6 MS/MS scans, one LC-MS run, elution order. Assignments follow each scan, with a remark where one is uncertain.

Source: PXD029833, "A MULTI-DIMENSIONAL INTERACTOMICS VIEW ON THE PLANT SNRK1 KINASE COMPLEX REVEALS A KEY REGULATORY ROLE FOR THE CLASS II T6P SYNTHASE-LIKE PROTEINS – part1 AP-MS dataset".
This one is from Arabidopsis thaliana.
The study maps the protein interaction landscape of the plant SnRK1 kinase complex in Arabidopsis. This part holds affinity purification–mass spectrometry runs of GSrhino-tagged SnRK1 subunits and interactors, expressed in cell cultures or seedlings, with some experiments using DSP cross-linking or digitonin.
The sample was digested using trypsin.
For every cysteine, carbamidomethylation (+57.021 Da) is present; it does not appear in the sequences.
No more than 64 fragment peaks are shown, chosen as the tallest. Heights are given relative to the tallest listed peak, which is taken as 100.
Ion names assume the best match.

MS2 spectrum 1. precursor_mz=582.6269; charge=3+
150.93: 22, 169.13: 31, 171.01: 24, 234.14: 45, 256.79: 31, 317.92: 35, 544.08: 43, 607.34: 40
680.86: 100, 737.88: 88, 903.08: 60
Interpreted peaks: y2 at 234.14, y12 2+ at 680.86, y13 2+ at 737.88
Best hit: GDVNAEKEQTNNVLSK
Confidence in the match: 60%
Could also be: -
Precursor neutral mass: 1744.859 Da

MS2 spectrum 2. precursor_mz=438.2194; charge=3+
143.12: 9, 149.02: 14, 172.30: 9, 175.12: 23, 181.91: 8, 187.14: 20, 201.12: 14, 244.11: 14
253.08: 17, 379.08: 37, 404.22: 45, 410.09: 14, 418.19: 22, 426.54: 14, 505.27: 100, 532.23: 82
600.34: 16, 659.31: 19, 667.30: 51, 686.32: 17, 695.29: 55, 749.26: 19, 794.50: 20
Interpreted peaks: y1 at 175.12, y4 at 404.22, y5 at 505.27, b3 at 418.19, b4 at 532.23, b5 at 695.29, y6-H2O at 600.34, a5 at 667.30
Best hit: RTCNYLTSAAR
Confidence in the match: 98%
Could also be: -
Bond coverage: 6 of 10 | Organism: Arabidopsis thaliana | Precursor neutral mass: 1311.636 Da

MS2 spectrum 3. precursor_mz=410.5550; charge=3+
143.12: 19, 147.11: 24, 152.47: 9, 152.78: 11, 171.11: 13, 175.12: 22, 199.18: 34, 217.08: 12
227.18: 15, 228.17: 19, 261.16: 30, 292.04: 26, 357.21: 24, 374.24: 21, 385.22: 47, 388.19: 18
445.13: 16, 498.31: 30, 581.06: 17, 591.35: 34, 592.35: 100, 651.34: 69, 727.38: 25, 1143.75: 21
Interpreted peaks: y1 at 147.11, y2 at 261.16, y3 at 374.24, b3 at 385.22, b4 at 498.31, b6 at 727.38, y3-NH3 at 357.21
Best hit: LRDLNDEINK
Confidence in the match: 90%
Could also be: -
Bond coverage: 6 of 9 | Precursor neutral mass: 1228.643 Da

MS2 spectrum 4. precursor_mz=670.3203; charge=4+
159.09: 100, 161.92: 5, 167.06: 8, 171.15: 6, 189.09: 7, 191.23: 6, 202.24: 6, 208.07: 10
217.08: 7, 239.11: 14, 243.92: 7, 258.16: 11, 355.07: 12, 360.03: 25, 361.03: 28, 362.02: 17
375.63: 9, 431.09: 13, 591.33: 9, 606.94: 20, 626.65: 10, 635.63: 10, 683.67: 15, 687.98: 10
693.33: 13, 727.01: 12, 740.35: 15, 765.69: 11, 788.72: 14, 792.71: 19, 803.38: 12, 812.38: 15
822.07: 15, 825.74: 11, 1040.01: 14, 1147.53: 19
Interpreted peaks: nothing assigned
Best hit: no reliable match
Precursor neutral mass: 2677.252 Da

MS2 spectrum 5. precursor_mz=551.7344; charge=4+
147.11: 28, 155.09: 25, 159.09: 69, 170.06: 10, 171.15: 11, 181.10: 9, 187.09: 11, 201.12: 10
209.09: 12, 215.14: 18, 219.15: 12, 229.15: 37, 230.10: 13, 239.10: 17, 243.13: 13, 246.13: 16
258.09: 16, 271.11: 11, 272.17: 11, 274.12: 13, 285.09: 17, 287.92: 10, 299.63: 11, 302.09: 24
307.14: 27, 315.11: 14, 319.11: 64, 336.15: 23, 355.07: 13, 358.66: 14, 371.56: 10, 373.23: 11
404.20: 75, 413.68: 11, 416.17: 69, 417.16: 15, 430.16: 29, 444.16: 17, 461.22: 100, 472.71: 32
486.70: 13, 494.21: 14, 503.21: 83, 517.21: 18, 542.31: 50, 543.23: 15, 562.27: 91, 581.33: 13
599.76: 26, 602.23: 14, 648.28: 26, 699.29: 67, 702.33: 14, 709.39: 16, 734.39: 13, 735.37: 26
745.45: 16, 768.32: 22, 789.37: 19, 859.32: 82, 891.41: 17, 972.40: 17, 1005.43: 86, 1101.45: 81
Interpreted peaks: nothing assigned
Best hit: unidentified
Precursor neutral mass: 2202.908 Da

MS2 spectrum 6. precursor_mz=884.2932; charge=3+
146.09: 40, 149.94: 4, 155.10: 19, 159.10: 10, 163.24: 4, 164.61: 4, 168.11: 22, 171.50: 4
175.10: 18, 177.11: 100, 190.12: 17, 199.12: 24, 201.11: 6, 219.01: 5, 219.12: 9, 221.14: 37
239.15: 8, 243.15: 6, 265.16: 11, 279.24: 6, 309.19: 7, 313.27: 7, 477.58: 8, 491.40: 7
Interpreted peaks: nothing assigned
Best hit: unidentified
Precursor neutral mass: 2649.858 Da